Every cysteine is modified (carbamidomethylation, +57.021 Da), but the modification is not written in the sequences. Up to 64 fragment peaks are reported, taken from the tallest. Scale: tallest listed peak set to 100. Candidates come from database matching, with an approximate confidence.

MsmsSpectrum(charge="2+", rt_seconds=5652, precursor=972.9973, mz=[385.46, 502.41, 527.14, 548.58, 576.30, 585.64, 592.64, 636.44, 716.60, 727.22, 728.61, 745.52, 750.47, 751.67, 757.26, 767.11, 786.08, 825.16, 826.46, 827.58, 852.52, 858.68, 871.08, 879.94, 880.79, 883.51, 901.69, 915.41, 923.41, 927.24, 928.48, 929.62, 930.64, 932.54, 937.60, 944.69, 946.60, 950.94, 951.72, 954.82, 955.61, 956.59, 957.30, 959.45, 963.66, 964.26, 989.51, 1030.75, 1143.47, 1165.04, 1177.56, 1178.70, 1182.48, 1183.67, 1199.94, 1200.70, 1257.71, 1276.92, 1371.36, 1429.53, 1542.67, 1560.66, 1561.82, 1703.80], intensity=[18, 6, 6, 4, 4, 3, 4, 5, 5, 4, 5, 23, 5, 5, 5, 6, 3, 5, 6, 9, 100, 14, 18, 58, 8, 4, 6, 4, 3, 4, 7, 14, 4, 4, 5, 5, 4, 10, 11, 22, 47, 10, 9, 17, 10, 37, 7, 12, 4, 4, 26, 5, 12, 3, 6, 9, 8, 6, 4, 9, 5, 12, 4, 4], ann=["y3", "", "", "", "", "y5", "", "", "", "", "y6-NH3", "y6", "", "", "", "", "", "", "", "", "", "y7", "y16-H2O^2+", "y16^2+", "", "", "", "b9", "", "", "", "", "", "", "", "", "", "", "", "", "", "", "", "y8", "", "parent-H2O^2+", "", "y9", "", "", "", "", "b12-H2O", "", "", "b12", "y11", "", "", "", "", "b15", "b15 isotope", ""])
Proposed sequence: VSPMTGDNLATICSLPLR
Estimated confidence: 99%
Elemental formula: C82H141N23O27S2
Mass error: -0.4 ppm
Intensity explained: 36%
Backbone bonds with an ion: 8 of 17
Species: Saccharomyces cerevisiae
Measured neutral mass: 1943.980 Da
Order not shown by the fragments: V1-S2, P3-D7, N8-L9, S14-L15, P16-R18

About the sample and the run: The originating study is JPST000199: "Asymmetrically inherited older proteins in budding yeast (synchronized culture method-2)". organism=Saccharomyces cerevisiae. The study seeks yeast proteins whose older copies are preferentially retained by mother cells at division, which may contribute to replicative aging. Virgin G1 cells were grown through one synchronized cycle while newly synthesized proteins were labelled with stable-isotope amino acids; mother and daughter cells were then separated and their proteomes analysed in three datasets, each fractionated. The protease here was trypsin. Spectrometer: LTQ Orbitrap. Expect fragment mass errors of up to 0.5 m/z.